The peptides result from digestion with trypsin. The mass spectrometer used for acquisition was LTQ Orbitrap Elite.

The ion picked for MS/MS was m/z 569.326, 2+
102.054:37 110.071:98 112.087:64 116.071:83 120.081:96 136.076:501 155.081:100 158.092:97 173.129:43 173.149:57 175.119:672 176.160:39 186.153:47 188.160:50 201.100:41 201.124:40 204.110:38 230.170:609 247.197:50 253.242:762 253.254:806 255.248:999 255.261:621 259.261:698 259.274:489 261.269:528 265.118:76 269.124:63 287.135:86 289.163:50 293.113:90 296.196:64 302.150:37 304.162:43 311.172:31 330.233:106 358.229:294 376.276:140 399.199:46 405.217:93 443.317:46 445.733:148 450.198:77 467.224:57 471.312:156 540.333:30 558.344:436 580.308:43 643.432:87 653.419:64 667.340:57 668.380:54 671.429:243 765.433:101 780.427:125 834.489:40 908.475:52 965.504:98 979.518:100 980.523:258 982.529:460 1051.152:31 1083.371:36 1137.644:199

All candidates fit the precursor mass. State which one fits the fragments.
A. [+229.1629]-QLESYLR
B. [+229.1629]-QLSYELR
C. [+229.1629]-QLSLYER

C: [+229.1629]-QLSLYER. How many b and y ions match? 5 for A, 7 for B and 11 for C.

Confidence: 99%
Labelled peaks: {"102.054": "imm. E", "112.087": "imm. R-NH3", "136.076": "imm. Y", "158.092": "y1-NH3", "175.119": "y1", "230.170": "intact tag", "287.135": "y2-NH3", "304.162": "y2", "330.233": "a1", "358.229": "b1", "443.317": "a2", "450.198": "y3-NH3", "467.224": "y3", "471.312": "b2", "540.333": "b3-H2O", "558.344": "b3", "580.308": "y4", "643.432": "a4", "653.419": "b4-H2O", "667.340": "y5", "671.429": "b4", "780.427": "y6", "834.489": "b5", "1137.644": "p"}